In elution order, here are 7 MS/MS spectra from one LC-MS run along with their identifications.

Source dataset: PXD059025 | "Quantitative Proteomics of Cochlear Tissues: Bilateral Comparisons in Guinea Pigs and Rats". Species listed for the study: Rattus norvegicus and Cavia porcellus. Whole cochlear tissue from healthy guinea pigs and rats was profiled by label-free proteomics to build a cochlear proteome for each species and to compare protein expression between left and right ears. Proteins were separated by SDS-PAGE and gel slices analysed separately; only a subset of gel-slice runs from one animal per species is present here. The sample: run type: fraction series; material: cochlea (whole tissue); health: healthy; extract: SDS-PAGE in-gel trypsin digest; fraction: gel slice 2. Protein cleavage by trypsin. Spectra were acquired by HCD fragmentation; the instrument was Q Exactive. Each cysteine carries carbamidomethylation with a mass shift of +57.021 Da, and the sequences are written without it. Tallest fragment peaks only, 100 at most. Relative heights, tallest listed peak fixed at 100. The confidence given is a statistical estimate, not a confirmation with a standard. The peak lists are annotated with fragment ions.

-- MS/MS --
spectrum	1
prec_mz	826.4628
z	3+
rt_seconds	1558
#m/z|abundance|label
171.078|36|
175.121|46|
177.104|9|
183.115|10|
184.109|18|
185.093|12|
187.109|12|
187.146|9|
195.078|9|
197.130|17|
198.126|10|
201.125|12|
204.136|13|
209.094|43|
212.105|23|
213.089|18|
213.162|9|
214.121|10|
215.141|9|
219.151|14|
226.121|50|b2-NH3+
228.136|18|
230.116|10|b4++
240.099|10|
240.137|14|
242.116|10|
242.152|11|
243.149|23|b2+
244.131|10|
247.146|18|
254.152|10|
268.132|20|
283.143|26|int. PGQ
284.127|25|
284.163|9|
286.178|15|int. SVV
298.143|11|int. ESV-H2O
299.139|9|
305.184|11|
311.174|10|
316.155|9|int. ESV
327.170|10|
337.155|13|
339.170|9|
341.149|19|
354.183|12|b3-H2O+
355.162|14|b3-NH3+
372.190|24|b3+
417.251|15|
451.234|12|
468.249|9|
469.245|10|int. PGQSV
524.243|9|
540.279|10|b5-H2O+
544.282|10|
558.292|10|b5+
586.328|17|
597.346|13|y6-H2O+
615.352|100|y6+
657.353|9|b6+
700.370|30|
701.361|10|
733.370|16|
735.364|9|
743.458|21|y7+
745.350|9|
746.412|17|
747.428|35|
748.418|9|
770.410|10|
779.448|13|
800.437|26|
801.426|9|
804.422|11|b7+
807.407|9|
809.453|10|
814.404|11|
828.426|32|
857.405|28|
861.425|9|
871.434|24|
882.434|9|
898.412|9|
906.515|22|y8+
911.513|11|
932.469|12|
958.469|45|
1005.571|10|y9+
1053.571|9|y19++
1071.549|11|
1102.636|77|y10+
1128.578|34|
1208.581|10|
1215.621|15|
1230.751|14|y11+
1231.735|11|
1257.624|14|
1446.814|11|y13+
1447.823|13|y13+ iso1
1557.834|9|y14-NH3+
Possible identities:
1) NKESVVFVQTDKPVYKPGQSVK (99%)
Measured neutral mass: 2476.367 Da

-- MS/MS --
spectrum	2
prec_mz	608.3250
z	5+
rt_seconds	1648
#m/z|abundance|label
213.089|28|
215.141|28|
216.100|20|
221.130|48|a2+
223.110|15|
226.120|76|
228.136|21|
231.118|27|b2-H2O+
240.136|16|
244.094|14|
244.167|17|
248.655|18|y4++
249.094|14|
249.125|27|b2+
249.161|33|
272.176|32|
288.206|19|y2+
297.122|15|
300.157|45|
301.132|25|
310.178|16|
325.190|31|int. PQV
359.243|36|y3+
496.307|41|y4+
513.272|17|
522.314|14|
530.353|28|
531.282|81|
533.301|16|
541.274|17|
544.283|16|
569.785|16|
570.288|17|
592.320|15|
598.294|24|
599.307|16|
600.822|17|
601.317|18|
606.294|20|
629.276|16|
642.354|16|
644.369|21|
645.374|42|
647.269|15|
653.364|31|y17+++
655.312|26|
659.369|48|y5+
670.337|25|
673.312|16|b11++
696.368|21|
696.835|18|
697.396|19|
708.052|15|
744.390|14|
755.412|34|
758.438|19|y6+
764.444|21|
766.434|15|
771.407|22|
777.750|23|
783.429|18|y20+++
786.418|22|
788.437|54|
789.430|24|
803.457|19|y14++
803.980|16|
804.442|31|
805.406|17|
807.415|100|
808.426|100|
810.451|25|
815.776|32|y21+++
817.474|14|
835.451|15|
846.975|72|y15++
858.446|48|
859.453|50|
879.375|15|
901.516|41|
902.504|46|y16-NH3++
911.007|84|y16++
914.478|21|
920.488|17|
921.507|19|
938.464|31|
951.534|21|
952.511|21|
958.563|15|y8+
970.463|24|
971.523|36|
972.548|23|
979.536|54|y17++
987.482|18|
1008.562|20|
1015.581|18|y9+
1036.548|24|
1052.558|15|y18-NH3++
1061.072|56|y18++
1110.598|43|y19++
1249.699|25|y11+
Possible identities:
1) FTETNPQVYHQSSLRPHGVTVYHALR (99%)
Measured neutral mass: 3036.589 Da

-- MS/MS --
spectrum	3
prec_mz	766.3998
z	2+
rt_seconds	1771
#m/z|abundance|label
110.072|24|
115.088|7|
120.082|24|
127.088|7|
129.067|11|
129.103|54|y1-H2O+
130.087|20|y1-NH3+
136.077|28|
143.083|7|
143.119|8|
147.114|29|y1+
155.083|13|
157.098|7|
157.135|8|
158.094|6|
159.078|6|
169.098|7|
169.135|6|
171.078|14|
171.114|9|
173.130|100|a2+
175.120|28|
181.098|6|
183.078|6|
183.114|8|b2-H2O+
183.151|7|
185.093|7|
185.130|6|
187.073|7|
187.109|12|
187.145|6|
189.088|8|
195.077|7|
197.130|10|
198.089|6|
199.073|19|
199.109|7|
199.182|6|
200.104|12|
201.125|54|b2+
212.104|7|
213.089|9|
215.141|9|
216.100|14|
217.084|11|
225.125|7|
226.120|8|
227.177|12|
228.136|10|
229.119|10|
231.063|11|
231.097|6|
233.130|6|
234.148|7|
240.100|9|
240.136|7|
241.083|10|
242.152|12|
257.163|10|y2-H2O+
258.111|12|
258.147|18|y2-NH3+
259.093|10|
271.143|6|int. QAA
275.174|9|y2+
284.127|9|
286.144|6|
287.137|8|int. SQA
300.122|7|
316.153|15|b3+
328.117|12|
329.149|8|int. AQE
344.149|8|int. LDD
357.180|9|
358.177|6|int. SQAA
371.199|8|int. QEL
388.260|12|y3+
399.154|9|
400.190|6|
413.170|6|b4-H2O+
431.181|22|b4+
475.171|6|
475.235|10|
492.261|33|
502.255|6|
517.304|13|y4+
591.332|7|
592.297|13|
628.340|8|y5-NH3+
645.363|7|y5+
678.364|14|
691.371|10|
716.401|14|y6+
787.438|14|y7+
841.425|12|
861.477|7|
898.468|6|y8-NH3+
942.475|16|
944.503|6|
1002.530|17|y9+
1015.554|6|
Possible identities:
1) SLDDVSQAAQELQK (99%)
Measured neutral mass: 1530.785 Da
Further peaks fit a co-eluting peptide: DTEELTYSVPYGR/2 at m/z 765.37, with y1+ = 175.120, b2+ = 217.084, b4+ = 475.171, y4+ = 492.261, y5+ = 591.332, y6+ = 678.364, y7+ = 841.425, y8+ = 942.475

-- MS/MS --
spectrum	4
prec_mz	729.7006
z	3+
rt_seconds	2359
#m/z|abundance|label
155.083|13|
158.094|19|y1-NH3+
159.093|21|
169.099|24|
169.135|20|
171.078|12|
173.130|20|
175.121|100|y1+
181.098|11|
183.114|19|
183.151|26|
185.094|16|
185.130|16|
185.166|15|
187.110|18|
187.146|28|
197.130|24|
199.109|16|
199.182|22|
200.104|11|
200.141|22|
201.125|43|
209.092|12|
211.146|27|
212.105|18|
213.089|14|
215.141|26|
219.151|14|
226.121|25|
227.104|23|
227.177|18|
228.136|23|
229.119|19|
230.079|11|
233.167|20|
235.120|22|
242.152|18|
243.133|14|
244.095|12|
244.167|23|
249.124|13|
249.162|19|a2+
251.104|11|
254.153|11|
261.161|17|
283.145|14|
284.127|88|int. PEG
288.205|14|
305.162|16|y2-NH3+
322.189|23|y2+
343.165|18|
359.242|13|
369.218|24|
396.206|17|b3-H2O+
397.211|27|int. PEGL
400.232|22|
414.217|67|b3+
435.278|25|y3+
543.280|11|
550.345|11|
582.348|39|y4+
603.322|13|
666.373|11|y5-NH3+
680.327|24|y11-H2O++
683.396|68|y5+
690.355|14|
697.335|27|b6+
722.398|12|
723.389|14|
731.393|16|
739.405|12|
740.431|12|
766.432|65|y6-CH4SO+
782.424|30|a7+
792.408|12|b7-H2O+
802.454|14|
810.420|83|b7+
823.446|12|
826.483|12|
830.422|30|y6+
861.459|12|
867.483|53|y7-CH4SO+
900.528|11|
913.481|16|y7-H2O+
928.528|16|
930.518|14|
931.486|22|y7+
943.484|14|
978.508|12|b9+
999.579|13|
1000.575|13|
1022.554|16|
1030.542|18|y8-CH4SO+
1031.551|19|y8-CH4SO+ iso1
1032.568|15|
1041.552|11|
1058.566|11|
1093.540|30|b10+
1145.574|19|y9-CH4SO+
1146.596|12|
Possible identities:
1) YLHPEGLPADYTM(ox)TFLFR (99%)
Measured neutral mass: 2186.080 Da

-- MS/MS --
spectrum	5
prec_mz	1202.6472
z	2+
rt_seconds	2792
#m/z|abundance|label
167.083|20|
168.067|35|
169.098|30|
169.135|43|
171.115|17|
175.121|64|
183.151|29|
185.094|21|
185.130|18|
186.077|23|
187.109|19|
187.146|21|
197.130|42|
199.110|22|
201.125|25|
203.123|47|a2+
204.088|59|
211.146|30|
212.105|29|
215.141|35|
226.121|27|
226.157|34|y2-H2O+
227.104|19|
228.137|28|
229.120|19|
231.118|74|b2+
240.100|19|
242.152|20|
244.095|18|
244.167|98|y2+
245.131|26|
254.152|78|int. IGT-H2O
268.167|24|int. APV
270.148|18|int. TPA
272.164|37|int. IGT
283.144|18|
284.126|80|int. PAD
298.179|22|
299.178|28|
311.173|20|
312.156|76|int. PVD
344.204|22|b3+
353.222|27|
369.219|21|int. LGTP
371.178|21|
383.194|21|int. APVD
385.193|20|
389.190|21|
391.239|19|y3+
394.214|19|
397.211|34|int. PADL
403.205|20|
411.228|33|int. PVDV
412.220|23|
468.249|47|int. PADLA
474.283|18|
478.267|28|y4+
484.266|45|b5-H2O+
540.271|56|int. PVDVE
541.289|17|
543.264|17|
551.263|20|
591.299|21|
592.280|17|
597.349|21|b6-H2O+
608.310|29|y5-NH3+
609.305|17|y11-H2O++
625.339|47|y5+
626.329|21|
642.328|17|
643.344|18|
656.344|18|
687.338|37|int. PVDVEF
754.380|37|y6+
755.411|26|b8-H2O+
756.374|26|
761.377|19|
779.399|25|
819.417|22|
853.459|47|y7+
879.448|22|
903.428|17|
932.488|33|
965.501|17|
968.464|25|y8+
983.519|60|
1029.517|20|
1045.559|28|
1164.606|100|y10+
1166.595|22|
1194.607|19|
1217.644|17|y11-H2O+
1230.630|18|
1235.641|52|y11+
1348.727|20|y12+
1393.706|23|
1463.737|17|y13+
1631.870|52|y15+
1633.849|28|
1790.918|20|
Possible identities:
1) MVIGTLGTPADLAPVDVEFSFPK (99%)
Measured neutral mass: 2403.280 Da

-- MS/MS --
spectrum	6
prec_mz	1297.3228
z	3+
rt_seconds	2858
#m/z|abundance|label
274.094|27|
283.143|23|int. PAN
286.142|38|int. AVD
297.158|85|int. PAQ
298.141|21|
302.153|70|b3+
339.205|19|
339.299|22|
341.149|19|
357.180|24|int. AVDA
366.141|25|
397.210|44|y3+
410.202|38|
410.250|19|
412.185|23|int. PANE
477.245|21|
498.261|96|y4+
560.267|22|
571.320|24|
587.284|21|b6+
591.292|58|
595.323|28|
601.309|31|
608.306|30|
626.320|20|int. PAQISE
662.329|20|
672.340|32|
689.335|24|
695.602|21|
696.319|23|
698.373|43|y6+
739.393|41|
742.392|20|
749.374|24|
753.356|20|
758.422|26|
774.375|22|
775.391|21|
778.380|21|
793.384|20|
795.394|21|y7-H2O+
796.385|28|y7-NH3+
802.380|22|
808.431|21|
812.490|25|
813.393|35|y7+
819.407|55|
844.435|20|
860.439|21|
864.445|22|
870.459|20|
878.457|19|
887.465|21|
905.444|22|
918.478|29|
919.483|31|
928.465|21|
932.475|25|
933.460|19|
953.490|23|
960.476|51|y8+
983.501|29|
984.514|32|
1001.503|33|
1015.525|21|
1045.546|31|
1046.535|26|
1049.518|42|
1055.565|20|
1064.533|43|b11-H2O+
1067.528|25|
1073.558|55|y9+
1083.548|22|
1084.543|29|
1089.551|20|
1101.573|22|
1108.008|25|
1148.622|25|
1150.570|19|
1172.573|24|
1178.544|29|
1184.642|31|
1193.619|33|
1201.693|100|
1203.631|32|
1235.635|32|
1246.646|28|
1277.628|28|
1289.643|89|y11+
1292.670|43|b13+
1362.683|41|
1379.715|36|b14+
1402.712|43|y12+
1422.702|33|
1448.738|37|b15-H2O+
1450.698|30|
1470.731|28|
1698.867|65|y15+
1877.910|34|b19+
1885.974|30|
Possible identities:
1) VMAVDALASSHPLSSPANEVNTPAQISELFDSITYSK (90%)
Measured neutral mass: 3888.947 Da

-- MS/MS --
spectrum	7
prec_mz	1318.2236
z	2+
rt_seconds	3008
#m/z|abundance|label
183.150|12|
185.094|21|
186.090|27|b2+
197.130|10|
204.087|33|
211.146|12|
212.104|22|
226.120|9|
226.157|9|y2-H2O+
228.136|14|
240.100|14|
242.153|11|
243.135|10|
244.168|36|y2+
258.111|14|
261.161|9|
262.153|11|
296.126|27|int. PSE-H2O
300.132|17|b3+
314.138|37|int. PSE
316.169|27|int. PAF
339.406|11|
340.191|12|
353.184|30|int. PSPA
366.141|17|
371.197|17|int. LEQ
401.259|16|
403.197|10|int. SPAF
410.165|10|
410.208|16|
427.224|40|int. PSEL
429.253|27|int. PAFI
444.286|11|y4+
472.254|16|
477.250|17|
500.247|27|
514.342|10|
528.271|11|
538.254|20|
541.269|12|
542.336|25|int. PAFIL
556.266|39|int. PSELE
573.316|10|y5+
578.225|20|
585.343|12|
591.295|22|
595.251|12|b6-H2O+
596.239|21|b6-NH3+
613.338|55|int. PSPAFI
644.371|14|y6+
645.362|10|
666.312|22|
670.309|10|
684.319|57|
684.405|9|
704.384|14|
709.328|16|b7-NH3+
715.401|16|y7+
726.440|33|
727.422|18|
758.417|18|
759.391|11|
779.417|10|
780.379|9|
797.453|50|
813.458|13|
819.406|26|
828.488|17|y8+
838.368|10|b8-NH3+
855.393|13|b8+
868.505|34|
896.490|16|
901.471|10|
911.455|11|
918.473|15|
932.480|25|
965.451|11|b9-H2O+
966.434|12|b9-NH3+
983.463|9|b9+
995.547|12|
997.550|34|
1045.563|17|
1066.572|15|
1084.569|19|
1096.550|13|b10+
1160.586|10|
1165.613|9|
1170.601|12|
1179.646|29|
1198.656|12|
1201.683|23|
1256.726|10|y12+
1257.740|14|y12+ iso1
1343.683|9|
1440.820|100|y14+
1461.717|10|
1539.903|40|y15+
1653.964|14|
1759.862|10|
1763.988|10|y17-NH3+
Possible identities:
1) NANPSELEQIVPSPAFILAAESLPK (99%)
Measured neutral mass: 2634.433 Da